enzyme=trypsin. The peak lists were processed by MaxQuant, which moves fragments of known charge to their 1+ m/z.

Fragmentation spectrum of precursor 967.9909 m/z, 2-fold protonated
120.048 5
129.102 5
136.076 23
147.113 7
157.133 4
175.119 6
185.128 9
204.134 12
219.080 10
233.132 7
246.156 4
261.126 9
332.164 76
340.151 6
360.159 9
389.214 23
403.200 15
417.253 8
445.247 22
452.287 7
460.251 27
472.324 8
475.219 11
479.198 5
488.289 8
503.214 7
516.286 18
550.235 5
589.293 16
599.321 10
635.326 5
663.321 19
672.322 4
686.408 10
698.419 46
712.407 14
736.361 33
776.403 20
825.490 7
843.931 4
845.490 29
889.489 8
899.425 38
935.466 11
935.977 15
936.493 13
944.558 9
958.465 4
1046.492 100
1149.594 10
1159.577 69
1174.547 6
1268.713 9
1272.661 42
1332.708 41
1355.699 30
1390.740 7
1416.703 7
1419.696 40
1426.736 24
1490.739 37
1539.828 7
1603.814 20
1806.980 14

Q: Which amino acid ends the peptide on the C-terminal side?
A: Lysine, K.

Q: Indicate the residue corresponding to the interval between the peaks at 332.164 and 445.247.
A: The distance between the peaks is 113.083, which fits the residue mass of leucine or isoleucine (L/I), 113.084.

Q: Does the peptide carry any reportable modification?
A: Yes, record oxidation on M3 and oxidation on M6.

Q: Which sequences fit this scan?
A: LAM[+15.9949]LAM[+15.9949]LIFYFEAGQGK
How sure: 99%

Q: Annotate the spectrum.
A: 147.113 (y1) | 204.134 (y2) | 389.214 (y4) | 460.251 (y5) | 589.293 (y6) | 736.361 (y7) | 899.425 (y8) | 1046.492 (y9) | 1159.577 (y10) | 1272.661 (y11) | 1419.696 (y12) | 1490.739 (y13) | 185.128 (b2) | 332.164 (b3) | 445.247 (b4) | 516.286 (b5) | 663.321 (b6) | 776.403 (b7) | 889.489 (b8) | 129.102 (y1-H2O) | 1355.699 (y12-CH4SO) | 1426.736 (y13-CH4SO) | 1539.828 (y14-CH4SO) | 452.287 (b5-CH4SO) | 599.321 (b6-CH4SO) | 712.407 (b7-CH4SO) | 825.490 (b8-CH4SO) | 157.133 (a2) | 417.253 (a4) | 488.289 (a5) | 635.326 (a6) | 219.080 (int(AM[+15.9949])) | 233.132 (int(M[+15.9949]L-CO)) | 261.126 (int(M[+15.9949]L)) | 403.200 (int(AM[+15.9949]LA)) | 479.198 (int(M[+15.9949]LAM[+15.9949])) | 136.076 (imm Y)

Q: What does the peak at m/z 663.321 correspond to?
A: The annotation at m/z 663.321 is b6, which stands for the first 6 residues (LAMLAM), charge 1+.